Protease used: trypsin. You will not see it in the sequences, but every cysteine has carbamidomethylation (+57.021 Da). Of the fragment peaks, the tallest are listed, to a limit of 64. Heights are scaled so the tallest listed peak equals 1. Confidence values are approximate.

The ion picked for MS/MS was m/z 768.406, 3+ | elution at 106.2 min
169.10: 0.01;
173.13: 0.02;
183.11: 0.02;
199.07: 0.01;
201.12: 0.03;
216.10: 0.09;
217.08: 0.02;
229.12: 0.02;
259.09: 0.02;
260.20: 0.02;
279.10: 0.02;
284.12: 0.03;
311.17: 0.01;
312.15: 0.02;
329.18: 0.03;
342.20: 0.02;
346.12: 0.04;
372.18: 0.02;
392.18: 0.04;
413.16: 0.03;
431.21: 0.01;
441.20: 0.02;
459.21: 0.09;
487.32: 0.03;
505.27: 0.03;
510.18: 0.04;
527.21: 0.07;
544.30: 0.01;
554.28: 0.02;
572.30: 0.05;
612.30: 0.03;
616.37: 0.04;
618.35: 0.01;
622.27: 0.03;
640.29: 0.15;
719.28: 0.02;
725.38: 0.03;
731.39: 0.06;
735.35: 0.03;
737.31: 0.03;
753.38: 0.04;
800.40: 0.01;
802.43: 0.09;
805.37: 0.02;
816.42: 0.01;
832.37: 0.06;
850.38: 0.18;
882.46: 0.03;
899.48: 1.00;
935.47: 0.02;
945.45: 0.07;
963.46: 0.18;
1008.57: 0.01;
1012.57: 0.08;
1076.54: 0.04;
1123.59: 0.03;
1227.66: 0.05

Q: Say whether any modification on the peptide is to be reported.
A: The answer is no.

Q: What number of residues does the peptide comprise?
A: Peptide length = 20 residues.

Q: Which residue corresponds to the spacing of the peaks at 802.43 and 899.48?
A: The two peaks differ by 97.05; this matches proline (P), residue mass 97.05.

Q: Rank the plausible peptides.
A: ISEEIYDLLSQLPADENILK (confidence 99%)

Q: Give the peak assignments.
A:
y8 899.48
b8 963.46
b7 850.38
internal-PADENI 640.29
b4 459.21
internal-SQ 216.10
y7 802.43
y9 1012.57
b8-H2O 945.45
internal-PADEN 527.21
y6 731.39
b7-H2O 832.37
b5 572.30
y11 1227.66
internal-IYD 392.18
y5 616.37
b9 1076.54
internal-SEE 346.12
b2 201.12
y10-NH3 1123.59
internal-PADE 413.16
y8-NH3 882.46
internal-IYDL 505.27
internal-LSQ 329.18
y4 487.32
internal-PAD 284.12
b6 735.35
b4-H2O 441.20
a2 173.13
b3-H2O 312.15
internal-SE 217.08
b2-H2O 183.11
y2 260.20
b5-H2O 554.28
internal-EEI 372.18
internal-DL 229.12
a8 935.47
internal-YD 279.10
internal-DLL 342.20
internal-EE 259.09
internal-SE-H2O 199.07
internal-PA 169.10
a5 544.30
internal-LSQ-H2O 311.17

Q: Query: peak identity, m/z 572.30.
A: Ion b5 is the peak at m/z 572.30: the first 5 residues (ISEEI), charge 1+.

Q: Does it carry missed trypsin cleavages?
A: It has none.

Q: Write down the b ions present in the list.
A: b2, b4, b5, b6, b7, b8 and b9.